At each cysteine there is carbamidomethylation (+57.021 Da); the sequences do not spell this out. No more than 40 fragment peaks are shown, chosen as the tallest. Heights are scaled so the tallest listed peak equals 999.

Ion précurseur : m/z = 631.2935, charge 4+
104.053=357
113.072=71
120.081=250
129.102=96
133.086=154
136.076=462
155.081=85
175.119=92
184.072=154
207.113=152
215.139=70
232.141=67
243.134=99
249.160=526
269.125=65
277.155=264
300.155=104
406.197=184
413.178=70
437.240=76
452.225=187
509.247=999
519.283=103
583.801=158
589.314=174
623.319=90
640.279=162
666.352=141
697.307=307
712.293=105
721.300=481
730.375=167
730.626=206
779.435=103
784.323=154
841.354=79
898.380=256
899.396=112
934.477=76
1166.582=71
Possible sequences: {"YIELFLNSTPGGGSGMGGSGMGGYGR": "99%"}
Molecular formula: C108H164N30O36S2; Monoisotopic mass: 2521.1366 Da; Explained intensity: 70%; Bonds covered: 12 of 25; Protein match: Heterogeneous nuclear ribonucleoprotein H3 (HNRNPH3, P31942); Residues: 262-287; Protein's organism: Homo sapiens
Peak annotations: y5 = 509.247; a2 = 249.160; y17²⁺ = 721.300; Imm-Y = 136.076; Imm-M = 104.053; y7 = 697.307; b2 = 277.155; y10 = 898.380; Imm-F = 120.081; y4 = 452.225; b3 = 406.197; b5 = 666.352; y17-H2O²⁺ = 712.293; b4 = 519.283; b6 = 779.435; int IE = 243.134; y1 = 175.119; int PG = 155.081; int PGGGSG = 413.178; int IE-CO = 215.139; y2 = 232.141; int PGGG = 269.125

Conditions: Species sampled: Homo sapiens. Sample conditions: strain: HEK293T; medium: DMEM with 10% fetal calf serum and 2 mM glutamine; method: Q Exactive, HCD, label-free. Cleaved with trypsin. The method of fragmentation was HCD.